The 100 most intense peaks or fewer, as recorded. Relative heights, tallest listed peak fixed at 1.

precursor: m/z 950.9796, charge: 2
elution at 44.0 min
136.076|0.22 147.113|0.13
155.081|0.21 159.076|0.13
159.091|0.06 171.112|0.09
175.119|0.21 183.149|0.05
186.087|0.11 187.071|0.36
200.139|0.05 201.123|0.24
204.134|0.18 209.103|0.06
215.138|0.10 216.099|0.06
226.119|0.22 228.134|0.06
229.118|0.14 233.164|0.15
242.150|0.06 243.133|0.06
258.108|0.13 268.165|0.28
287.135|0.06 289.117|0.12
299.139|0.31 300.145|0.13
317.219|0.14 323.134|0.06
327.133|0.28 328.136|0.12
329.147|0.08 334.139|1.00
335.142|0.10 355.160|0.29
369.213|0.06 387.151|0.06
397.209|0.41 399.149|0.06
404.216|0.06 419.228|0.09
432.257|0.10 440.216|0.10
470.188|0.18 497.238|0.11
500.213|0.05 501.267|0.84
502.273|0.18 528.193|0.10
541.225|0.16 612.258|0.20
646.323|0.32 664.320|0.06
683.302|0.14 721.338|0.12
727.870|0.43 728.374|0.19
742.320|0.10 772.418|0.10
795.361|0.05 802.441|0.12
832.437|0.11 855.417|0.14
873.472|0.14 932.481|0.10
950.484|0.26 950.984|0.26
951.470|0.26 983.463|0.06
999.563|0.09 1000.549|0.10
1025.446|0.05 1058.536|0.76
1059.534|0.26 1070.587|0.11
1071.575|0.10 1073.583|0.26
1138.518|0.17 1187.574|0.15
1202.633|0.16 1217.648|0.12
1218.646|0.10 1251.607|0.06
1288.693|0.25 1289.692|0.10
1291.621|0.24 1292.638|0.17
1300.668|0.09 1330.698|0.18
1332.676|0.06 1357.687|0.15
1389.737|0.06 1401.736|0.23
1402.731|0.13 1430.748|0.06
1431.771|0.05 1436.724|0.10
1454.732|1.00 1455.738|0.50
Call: AGEELAQESIAEQLGLSR
Reliability: 90%
Intensity explained: 10%
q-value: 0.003
Neutral mass: 1899.945 Da
Annotated peaks:
y1 +R: 175.119
y4 +GLS: 432.257
y7 +EQL: 802.441
y8 +A: 873.472
y11 +ESI: 1202.633
y12 +Q: 1330.698
y13 +A: 1401.736
b3 +AGE: 258.108
b4 +E: 387.151
p^2: 950.984
y13 M+1: 1402.731

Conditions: The specimen is from Salmonella enterica subsp. enterica serovar Cerro. The proteins were cleaved with trypsin. The mass spectrometer used for acquisition was Q Exactive.